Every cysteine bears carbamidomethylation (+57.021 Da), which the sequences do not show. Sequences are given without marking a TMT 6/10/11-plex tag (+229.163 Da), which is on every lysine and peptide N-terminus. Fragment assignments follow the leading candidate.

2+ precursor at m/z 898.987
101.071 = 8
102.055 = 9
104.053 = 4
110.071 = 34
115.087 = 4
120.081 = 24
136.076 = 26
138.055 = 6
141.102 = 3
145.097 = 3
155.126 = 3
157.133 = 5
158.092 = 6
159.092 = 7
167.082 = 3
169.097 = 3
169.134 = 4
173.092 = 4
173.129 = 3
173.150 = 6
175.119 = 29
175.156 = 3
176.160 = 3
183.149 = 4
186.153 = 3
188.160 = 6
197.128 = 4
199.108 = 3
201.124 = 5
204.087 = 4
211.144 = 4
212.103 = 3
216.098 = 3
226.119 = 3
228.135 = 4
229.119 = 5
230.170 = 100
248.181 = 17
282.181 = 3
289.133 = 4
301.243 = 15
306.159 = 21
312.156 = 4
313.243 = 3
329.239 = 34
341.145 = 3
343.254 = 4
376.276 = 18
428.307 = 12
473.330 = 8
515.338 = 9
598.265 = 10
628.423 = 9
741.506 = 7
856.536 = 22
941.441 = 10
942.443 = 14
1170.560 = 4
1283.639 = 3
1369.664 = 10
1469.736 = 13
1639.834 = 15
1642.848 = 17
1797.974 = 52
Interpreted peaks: 175.119 y1 +R; 306.159 y2 +M; 598.265 y4 +YE; 941.441 y7 +LTE; 1369.664 y11; 329.239 b1 +V; 428.307 b2 +V; 515.338 b3 +S; 628.423 b4 +L; 741.506 b5 +L; 856.536 b6 +D; 158.092 y1-NH3; 289.133 y2-NH3; 301.243 a1; 102.055 imm(E); 104.053 imm(M); 136.076 imm(Y); 230.170 whole tag
Proposed peptides:
- VVSLLDLTEYEMR - confident, 99%
Theoretical neutral mass: 1795.9593 Da
Share of listed intensity explained: 49%
Bonds covered: 9 of 12
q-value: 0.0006
Protein: Mucosa-associated lymphoid tissue lymphoma translocation protein 1 (MALT1, Q9UDY8)
Position in protein: 380-392
Protein's organism: Homo sapiens
Stretches of unproven order: L7-E9, Y10-E11

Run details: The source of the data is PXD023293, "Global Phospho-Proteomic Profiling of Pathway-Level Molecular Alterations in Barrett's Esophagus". Organism(s): Homo sapiens. Experimental condition: material: esophageal biopsy; multiplexed: Barrett's esophagus, paired adjacent normal and non-Barrett's control biopsies. Protein digestion was performed with trypsin. The experiment used Q Exactive HF-X as its mass spectrometer. The software merged each recognised isotope cluster into one peak at charge 1.